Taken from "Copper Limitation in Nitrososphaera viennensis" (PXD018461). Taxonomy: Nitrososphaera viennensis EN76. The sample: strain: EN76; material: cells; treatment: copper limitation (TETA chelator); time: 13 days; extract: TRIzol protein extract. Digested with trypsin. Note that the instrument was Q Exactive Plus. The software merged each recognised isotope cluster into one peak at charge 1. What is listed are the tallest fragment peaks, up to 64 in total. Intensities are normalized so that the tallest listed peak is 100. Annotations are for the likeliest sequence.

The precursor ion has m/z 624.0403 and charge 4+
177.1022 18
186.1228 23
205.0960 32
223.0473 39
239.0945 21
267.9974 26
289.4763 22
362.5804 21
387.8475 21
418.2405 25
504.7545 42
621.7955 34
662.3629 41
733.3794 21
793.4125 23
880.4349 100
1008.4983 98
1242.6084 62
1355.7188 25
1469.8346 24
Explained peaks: 418.2405 is y3+ | 662.3629 is y5+ | 793.4125 is y6+ | 880.4349 is y7+ | 1008.4983 is y9+ | 504.7545 is y9++ | 1242.6084 is y11+ | 621.7955 is y11++ | 205.0960 is b2+ | 177.1022 is a2+
Shortlist:
#1 FGEMERDC[Carbamidomethyl]LIAYGASMMLKDR: 0.90
Modified residues: carbamidomethylation on C8
Calculated monoisotopic mass: 2492.1320 Da
Bond coverage: 7 of 20
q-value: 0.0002
From protein: DNA-directed RNA polymerase subunit beta (rpoB, A0A060HG39)
Residues: 994-1014
Observed mass: 2492.132 Da
Order taken from the database: F1-G2, E3-I10, A11-Y12, G13-A14, M17-L18, K19-R21